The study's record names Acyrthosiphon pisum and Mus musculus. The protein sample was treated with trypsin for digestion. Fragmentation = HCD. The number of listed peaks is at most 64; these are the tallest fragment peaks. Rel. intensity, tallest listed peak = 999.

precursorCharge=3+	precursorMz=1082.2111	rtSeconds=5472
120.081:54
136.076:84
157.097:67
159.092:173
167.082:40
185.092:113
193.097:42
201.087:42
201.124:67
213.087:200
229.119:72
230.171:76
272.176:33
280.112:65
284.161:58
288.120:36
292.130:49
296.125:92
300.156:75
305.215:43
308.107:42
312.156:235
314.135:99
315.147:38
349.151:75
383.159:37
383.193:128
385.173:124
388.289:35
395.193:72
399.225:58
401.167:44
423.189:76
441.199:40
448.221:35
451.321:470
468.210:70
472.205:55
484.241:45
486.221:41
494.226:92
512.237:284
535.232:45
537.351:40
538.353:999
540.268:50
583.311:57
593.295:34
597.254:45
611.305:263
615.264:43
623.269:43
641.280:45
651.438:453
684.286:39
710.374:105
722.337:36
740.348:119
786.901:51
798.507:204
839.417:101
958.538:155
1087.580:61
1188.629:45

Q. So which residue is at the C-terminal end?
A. Lysine, K.

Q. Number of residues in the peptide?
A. Residues: 26.

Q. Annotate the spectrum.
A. imm(F) 120.081, imm(Y) 136.076, VG internal 157.097, imm(W) 159.092, SP-H2O internal 167.082, SP internal 185.092, AE internal 201.087, a2 201.124, PD internal 213.087, b2 229.119, C(+57.02)F-CO internal 280.112, SEA internal 288.120, YQ internal 292.130, PSE-H2O internal 296.125, VAE internal 300.156, whole tag 305.215, C(+57.02)F internal 308.107, PDV internal 312.156, PSE internal 314.135, QW internal 315.147, GYQ internal 349.151, PDVA internal 383.193, PSEA internal 385.173, VAEV internal 399.225, SPSE internal 401.167, b4-H2O 423.189, b4 441.199, VGYQ internal 448.221, y1 451.321, PSEAT internal 486.221, PDVAE internal 512.237, GYQW internal 535.232, y2 538.353, b5 540.268, a6 583.311, b6-H2O 593.295, b6 611.305, PSEATE internal 615.264, y3 651.438, b7-H2O 722.337, b7 740.348, y11 2+ 786.901, y4 798.507, b8 839.417, y5 958.538, y6 1087.580, y7 1188.629

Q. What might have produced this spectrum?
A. {"VEPDVAEVVGYQWLSPSEATEC(+57.02)FLSK(+304.21)": "99%"}

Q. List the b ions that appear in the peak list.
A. b2, b4, b5, b6, b7 and b8.

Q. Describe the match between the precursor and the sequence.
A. m/z calculated: 1082.2063. Resulting error: +4.4 ppm.

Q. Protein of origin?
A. Acyl-coenzyme A diphosphatase NUDT19 (Nudt19, P11930, Mus musculus), residues 206 to 231.

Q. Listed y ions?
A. y1, y2, y3, y4, y5, y6, y7 and y11.